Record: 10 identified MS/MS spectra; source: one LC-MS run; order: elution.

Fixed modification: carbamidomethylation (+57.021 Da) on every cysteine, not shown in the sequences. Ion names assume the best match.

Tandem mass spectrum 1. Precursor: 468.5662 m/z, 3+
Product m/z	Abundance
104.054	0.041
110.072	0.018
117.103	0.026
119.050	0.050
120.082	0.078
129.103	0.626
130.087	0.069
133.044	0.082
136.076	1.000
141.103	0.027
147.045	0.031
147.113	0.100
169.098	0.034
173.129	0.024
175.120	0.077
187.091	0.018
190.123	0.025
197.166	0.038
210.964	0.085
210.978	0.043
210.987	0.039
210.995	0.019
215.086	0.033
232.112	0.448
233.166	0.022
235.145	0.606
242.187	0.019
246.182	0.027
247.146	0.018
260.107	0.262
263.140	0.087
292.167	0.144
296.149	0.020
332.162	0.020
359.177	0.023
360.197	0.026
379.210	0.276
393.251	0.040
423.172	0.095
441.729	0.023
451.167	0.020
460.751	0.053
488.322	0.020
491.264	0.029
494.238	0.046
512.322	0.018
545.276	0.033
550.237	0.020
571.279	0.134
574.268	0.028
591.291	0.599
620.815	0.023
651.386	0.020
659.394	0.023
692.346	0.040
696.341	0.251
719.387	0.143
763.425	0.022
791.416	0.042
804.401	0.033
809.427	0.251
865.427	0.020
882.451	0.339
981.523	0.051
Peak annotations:
  175.120 y1 +R
  379.210 y3 +GF
  494.238 y4 +D
  591.291 y5 +P
  296.149 y5++
  719.387 y6 +K
  360.197 y6++
  882.451 y7 +Y
  441.729 y7++
  981.523 y8 +V
  491.264 y8++
  571.279 y9++ +C
  620.815 y10++ +V
  263.140 b2 +YV
  423.172 b3 +C
  574.268 y5-NH3
  865.427 y7-NH3
  235.145 a2
  232.112 int. VC-CO
  260.107 int. VC
  292.167 int. YK
  359.177 int. VCV
  120.082 imm F
  133.044 imm C(cam)
  136.076 imm Y
Top candidate: YVCVYKPDGFR
Confidence in the match: very high
Alternatives: nothing close

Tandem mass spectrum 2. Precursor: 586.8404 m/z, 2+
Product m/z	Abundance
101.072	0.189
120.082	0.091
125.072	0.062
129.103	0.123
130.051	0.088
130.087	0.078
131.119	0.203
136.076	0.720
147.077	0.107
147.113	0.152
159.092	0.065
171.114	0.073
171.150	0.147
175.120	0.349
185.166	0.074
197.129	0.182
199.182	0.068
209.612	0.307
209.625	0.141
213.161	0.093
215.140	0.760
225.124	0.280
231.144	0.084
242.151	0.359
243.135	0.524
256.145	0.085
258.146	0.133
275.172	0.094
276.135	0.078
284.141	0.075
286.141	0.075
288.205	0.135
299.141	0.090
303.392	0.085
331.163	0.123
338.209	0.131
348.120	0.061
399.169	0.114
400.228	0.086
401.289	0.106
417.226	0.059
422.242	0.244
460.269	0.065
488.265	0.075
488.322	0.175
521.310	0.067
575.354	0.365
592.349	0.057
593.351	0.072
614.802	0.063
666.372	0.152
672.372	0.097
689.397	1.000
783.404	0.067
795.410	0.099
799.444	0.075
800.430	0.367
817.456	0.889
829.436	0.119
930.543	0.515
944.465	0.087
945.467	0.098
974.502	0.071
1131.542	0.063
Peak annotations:
  175.120 y1 +R
  288.205 y2 +I
  401.289 y3 +L
  488.322 y4 +S
  575.354 y5 +S
  689.397 y6 +N
  817.456 y7 +Q
  930.543 y8 +L
  243.135 b2 +EL
  672.372 y6-NH3
  799.444 y7-H2O
  800.430 y7-NH3
  400.228 y7-H2O++
  225.124 b2-H2O
  338.209 b3-H2O
  215.140 a2
  242.151 int. LQ
  101.072 imm Q
Top candidate: ELLQNSSLIR
Confidence in the match: very high
Alternatives: nothing close

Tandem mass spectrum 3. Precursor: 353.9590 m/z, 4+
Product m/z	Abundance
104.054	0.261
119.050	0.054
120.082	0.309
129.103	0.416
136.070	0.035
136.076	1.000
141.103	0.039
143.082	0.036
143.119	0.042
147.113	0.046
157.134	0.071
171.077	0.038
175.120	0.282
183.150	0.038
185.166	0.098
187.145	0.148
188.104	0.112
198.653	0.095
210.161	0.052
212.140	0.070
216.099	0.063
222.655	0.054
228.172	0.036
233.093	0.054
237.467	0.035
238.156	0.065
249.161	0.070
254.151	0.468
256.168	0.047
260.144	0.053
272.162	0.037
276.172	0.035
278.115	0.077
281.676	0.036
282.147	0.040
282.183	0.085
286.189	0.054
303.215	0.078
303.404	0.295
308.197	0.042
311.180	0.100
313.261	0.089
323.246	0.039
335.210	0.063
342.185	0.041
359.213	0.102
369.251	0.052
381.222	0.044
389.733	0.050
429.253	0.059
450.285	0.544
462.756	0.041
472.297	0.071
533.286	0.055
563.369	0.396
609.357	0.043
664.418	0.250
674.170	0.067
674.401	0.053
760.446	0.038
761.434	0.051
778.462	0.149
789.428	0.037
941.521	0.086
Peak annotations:
  175.120 y1 +R
  303.215 y2 +K
  450.285 y3 +F
  563.369 y4 +L
  664.418 y5 +T
  778.462 y6 +N
  389.733 y6++
  941.521 y7 +Y
  260.144 b2 +MK
  359.213 b3 +V
  472.297 b4 +I
  286.189 y2-NH3
  760.446 y6-H2O
  761.434 y6-NH3
  381.222 y6-NH3++
  462.756 y7-NH3++
  342.185 b3-NH3
  188.104 int. NT-CO
  216.099 int. NT
  228.172 int. KV
  276.172 int. FK
  278.115 int. YN
  104.054 imm M
  120.082 imm F
  136.076 imm Y
Top candidate: MKVIYNTLFKR
Confidence in the match: very high
Alternatives: nothing close

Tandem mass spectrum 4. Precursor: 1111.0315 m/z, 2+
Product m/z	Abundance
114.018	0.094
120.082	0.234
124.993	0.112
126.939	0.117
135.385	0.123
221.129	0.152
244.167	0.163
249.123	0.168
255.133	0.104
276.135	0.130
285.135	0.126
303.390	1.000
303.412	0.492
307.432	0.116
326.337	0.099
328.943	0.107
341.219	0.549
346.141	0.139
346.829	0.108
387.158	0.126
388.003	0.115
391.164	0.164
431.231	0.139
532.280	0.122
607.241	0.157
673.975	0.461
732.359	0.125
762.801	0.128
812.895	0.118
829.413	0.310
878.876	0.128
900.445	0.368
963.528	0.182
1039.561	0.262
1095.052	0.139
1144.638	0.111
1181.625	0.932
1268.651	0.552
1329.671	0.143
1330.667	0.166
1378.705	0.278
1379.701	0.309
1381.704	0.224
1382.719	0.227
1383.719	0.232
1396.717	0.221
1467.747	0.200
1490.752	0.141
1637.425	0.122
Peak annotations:
  244.167 y2 +PK
  341.219 y3 +P
  829.413 y9
  900.445 y10 +A
  1181.625 y13 +PAI
  1268.651 y14 +S
  1396.717 y15 +Q
  1467.747 y16 +A
  607.241 b5
  1378.705 y15-H2O
  1379.701 y15-NH3
  346.141 b3-H2O
  391.164 int. FQD
  120.082 imm F
Top candidate: DTFQDFAQSPAIAGGAESSPPK
Confidence in the match: high
Alternatives: nothing close

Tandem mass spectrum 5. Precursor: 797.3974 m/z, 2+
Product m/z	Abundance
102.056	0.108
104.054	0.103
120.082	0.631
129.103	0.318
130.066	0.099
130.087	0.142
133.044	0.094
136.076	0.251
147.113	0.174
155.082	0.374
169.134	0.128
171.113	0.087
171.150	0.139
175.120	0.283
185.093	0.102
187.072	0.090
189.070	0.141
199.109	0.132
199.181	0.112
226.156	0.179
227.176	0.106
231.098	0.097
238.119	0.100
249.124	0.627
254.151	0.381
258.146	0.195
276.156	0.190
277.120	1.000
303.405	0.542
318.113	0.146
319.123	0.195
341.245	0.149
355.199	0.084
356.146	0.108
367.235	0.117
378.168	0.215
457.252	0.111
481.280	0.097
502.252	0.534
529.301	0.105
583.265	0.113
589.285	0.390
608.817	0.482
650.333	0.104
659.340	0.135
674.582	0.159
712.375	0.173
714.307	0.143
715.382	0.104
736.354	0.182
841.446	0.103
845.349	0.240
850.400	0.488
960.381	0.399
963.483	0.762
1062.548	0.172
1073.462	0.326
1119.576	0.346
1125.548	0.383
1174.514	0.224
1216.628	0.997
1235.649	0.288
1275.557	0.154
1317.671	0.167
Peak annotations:
  147.113 y1 +K
  276.156 y2 +E
  502.252 y4 +PE
  589.285 y5 +S
  736.354 y6 +F
  850.400 y7 +N
  963.483 y8 +L
  1062.548 y9 +V
  1119.576 y10 +G
  1216.628 y11 +P
  608.817 y11++
  1317.671 y12 +T
  659.340 y12++
  277.120 b2 +FE
  378.168 b3 +T
  129.103 y1-H2O
  130.087 y1-NH3
  258.146 y2-H2O
  650.333 y12-H2O++
  249.124 a2
  155.082 int. PG
  171.113 int. TP-CO
  185.093 int. SP
  199.109 int. TP
  231.098 int. ET
  254.151 int. PGV
  355.199 int. TPGV
  356.146 int. PEE
  367.235 int. PGVL
  481.280 int. PGVLN
  102.056 imm E
  120.082 imm F
Top candidate: FETPGVLNFSPEEK
Confidence in the match: very high
Alternatives: nothing close
Probably co-isolated: MGETTIDMMYGGMR, 2+, precursor 796.84. Ions: y1 175.120, b2 189.070, b3 318.113, y5 583.265, y6 714.307, y7 845.349, y8 960.381, y9 1073.462, y10 1174.514, y11 1275.557

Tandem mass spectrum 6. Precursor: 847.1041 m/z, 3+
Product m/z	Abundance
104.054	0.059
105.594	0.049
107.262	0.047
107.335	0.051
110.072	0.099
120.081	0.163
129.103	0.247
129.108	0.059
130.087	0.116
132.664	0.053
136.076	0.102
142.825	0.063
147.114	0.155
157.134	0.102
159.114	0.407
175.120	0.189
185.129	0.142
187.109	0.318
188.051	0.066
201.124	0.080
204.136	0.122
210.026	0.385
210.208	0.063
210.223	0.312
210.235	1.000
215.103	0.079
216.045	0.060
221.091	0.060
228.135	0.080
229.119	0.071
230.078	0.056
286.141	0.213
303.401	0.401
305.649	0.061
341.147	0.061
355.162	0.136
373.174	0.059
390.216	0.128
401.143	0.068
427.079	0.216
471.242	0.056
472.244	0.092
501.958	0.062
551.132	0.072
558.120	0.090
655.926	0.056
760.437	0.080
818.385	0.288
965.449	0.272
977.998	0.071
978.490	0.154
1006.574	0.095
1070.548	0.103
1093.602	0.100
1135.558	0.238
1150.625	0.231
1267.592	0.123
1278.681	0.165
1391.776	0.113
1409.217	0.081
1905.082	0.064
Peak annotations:
  175.120 y1 +R
  760.437 y6
  1006.574 y8 +FV
  1093.602 y9 +S
  1150.625 y10 +G
  1278.681 y11 +Q
  1391.776 y12 +L
  977.998 y17++
  187.109 b2 +SV
  472.244 b5 +VDA
  159.114 a2
  286.141 int. VDA
  401.143 int. NDNG
  120.081 imm F
  136.076 imm Y
Top candidate: SVVDAINDNGYLQGSFVETVQKR
Confidence in the match: high
Alternatives: nothing close

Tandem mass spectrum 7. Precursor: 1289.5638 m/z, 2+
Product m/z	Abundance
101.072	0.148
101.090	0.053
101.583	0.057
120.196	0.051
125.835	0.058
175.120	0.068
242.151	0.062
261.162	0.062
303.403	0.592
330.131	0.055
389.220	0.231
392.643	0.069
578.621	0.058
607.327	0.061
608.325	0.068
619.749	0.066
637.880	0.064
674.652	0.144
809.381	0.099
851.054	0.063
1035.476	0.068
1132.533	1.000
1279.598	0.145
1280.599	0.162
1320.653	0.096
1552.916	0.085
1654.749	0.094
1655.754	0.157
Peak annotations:
  175.120 y1 +R
  607.327 y5
  809.381 y7 +SD
  1035.476 y9 +PE
  1132.533 y10 +P
  1279.598 y11 +F
  1654.749 y14 +PDY
  261.162 b2 +FL
  389.220 b3 +Q
  242.151 int. LQ
  101.072 imm Q
  1280.599 y11 isotope
  1655.754 y14 isotope
Top candidate: FLQMSSDDPDYFPPESDEFGVR
Confidence in the match: high
Alternatives: nothing close

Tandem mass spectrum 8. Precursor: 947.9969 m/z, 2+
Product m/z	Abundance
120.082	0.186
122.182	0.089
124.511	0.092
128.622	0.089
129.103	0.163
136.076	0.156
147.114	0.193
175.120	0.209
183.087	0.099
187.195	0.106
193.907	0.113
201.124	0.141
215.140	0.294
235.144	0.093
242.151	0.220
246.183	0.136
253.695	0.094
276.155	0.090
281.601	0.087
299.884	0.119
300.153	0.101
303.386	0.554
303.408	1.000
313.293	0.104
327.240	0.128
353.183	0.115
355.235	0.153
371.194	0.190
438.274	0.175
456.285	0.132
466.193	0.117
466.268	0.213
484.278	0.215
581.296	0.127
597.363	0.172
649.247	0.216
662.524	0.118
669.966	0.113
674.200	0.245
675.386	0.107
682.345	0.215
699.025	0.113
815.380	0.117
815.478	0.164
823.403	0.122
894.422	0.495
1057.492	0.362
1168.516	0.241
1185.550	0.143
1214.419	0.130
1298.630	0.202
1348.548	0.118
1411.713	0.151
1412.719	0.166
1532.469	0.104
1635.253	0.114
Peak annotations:
  147.114 y1 +K
  246.183 y2 +V
  581.296 y5 +YGD
  682.345 y6 +T
  894.422 y8 +PD
  1057.492 y9 +Y
  1185.550 y10 +Q
  1298.630 y11 +L
  1411.713 y12 +L
  371.194 b4
  484.278 b5 +I
  597.363 b6 +L
  129.103 y1-H2O
  1168.516 y10-NH3
  353.183 b4-H2O
  466.268 b5-H2O
  215.140 a2
  456.285 a5
  242.151 int. LAG
  355.235 int. LLQ
  649.247 int. PDTYGD
  136.076 imm Y
  1412.719 y12 isotope
Top candidate: ELAGILLQYPDTYGDVK
Confidence in the match: very high
Alternatives: nothing close

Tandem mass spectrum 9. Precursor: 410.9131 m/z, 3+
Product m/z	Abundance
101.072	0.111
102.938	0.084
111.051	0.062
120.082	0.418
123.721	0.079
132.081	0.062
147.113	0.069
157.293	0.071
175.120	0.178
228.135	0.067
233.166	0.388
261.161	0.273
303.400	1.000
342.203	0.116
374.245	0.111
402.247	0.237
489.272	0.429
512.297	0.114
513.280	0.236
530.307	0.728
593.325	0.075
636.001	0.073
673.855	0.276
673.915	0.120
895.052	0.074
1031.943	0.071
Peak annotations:
  175.120 y1 +R
  402.247 y3 +NI
  530.307 y4 +Q
  261.161 b2 +FI
  374.245 b3 +L
  489.272 b4 +D
  512.297 y4-H2O
  513.280 y4-NH3
  233.166 a2
  228.135 int. VQ
  342.203 int. ILD
  101.072 imm Q
  120.082 imm F
Top candidate: FILDIVQNIR
Confidence in the match: very high
Alternatives: nothing close

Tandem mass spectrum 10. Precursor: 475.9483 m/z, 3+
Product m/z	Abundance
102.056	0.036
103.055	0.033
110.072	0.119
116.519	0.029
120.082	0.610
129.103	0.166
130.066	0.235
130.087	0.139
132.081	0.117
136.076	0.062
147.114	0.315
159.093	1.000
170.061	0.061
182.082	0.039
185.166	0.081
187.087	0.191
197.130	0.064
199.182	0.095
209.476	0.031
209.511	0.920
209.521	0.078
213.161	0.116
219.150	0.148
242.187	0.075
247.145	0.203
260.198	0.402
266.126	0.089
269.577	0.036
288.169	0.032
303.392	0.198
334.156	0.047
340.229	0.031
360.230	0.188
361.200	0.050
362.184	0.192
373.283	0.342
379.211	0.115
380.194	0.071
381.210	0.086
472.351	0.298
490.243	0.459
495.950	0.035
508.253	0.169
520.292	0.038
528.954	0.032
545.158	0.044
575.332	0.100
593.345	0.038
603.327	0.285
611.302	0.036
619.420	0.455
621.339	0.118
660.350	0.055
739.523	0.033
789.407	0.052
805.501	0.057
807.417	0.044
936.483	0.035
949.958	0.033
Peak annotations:
  147.114 y1 +K
  260.198 y2 +L
  373.283 y3 +L
  472.351 y4 +V
  619.420 y5 +F
  805.501 y6 +W
  380.194 b3 +ELH
  508.253 b4 +Q
  621.339 b5 +L
  807.417 b6 +W
  129.103 y1-H2O
  130.087 y1-NH3
  242.187 y2-H2O
  362.184 b3-H2O
  490.243 b4-H2O
  603.327 b5-H2O
  789.407 b6-H2O
  936.483 b7-H2O
  102.056 a1
  593.345 a5
  185.166 int. VL-CO
  213.161 int. VL
  219.150 int. FV-CO
  247.145 int. FV
  266.126 int. HQ
  334.156 int. WF
  360.230 int. FVL
  379.211 int. LHQ
  110.072 imm H
  120.082 imm F
  159.093 imm W
Top candidate: ELHQLWFVLLK
Confidence in the match: very high
Alternatives: nothing close

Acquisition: The sample was sourced from Drosophila melanogaster. Enzyme used for proteolysis: trypsin. Fragmentation | HCD.